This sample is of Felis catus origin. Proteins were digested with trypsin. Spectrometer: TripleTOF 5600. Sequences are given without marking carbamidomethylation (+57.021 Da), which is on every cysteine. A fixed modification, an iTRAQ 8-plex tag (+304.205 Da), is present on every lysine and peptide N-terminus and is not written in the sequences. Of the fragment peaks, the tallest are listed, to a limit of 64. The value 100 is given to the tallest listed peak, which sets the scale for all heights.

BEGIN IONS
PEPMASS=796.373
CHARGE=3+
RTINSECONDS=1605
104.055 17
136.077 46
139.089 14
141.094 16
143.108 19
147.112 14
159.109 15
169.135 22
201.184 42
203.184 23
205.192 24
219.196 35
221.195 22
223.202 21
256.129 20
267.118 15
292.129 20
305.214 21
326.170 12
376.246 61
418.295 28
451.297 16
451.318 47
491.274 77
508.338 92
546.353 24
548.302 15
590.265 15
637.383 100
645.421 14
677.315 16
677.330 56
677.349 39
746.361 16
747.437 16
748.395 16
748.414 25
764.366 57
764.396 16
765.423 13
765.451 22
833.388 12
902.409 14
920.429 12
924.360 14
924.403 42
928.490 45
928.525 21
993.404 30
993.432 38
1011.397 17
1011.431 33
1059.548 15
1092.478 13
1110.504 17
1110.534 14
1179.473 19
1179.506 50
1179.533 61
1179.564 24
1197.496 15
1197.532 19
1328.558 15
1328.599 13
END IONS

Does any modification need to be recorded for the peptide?
No modification to report.

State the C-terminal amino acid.
That is lysine (K).

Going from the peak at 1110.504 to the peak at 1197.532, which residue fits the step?
gap=87.028; residue=serine (S); residue mass=87.032

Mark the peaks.
637.383 [y3]; 508.338 [y2]; 491.274 [b2]; 1179.533 [b9-18]; 376.246 [b1]; 764.366 [b5]; 451.318 [y1]; 136.077 [imm(Y)]; 928.490 [y5]; 924.403 [b6]; 677.349 [b4]; 993.432 [b7-18]; 1011.431 [b7]; 748.414 [y4-17]; 765.451 [y4]; 305.214 [tag ion]; 292.129 [internal YQ]; 1197.532 [b9]; 104.055 [imm(M)]; 1110.504 [b8]; 746.361 [b5-18]; 747.437 [y4-18]; 548.302 [b3]; 1059.548 [y6]; 1328.558 [b10]; 1092.478 [b8-18]; 920.429 [y13^2+]

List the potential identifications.
ADGESCSVSMMYQEGK (firm)

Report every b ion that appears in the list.
b1, b2, b3, b4, b5, b6, b7, b8, b9 and b10.

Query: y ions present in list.
y1, y2, y3, y4, y5, y6 and y13.